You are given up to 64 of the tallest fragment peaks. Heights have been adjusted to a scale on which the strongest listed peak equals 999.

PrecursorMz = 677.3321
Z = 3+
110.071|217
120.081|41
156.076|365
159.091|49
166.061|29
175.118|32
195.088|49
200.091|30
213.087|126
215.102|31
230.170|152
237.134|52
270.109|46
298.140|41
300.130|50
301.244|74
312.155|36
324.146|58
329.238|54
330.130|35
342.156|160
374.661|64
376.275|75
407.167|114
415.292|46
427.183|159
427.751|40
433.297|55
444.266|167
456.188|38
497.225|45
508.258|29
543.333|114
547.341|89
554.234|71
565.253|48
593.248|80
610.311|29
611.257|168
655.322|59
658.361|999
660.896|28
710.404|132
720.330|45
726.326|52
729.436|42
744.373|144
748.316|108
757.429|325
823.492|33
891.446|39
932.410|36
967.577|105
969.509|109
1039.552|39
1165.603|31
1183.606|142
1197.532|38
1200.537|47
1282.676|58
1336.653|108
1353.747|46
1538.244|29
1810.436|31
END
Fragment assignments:
156.076 y1 +H
342.156 y2 +W
554.234 y4 +PD
611.257 y5 +G
748.316 y6 +H
374.661 y6 2+
329.238 b1 +[TMT6plex]-V
444.266 b2 +D
543.333 b3 +V
658.361 b4 +D
757.429 b5 +V
969.509 b7 +PD
1183.606 b9 +VD
1282.676 b10 +V
324.146 y2-H2O
593.248 y5-H2O
1165.603 b9-H2O
301.244 a1
729.436 a5
195.088 internal HG
213.087 internal PD
215.102 internal DV
237.134 internal VH
270.109 internal GPD
312.155 internal DVP
330.130 internal DVD
407.167 internal HGPD
427.183 internal DVPD
456.188 internal GPDW
110.071 immonium H
159.091 immonium W
230.170 tag ion
Match: [TMT6plex]-VDVDVPDVDVHGPDWH
Chance of being right: 0.99
Modifications: a TMT 6/10/11-plex tag on the N-terminus
Monoisotopic mass: 2028.9744 Da
Precursor mass error: +0.0 ppm
Explained intensity: 72%
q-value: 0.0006
Precursor neutral mass: 2028.974 Da
Cleavage: one end was not made by the enzyme
Order not fixed by the main ion series: P6-D7, V8-D9, P13-D14

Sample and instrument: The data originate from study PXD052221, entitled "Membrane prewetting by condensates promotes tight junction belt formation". The sample was taken from Canis lupus familiaris. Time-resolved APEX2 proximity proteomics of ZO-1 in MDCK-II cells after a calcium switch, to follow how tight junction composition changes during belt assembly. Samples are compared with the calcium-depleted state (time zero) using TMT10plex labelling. Sample conditions: strain: MDCK-II. The digestion used trypsin. MS/MS acquired on Orbitrap Fusion Lumos.